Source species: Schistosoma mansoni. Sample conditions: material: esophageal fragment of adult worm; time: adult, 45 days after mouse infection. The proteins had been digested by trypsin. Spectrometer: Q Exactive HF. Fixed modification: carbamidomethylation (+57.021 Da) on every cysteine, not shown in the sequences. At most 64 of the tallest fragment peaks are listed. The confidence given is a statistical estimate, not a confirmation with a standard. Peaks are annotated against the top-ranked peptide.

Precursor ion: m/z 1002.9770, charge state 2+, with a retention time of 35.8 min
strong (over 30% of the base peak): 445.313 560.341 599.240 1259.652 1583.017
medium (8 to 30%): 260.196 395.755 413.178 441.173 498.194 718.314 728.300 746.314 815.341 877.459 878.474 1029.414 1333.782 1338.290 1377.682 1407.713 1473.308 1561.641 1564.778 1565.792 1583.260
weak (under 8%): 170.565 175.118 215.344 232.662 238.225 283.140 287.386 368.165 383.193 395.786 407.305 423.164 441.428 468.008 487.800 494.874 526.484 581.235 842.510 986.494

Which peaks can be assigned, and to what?
260.196,y2 +LK
445.313,y4 +GK
560.341,y5 +N(+0.98)
877.459,y8 +STE
1259.652,y12
1564.778,y15 +GTF
441.173,b4
498.194,b5 +G
599.240,b6 +T
746.314,b7 +F
1029.414,b10 +PGE
423.164,b4-H2O
581.235,b6-H2O
728.300,b7-H2O
413.178,a4
718.314,a7
383.193,internal-PGEV
1565.792,y15 M+1

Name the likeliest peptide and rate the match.
DSTHGTFPGEVSTEN(+0.98)GKLK (very high)

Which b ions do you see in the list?
b4, b5, b6, b7 and b10.

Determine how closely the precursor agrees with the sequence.
Calculation gives m/z 1002.9791, hence an error of -2.1 ppm.

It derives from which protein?
Glyceraldehyde-3-phosphate dehydrogenase (P20287), residues 50 to 68; it is shared, with other genes numbering 1.

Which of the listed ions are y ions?
y2, y4, y5, y8, y12 and y15.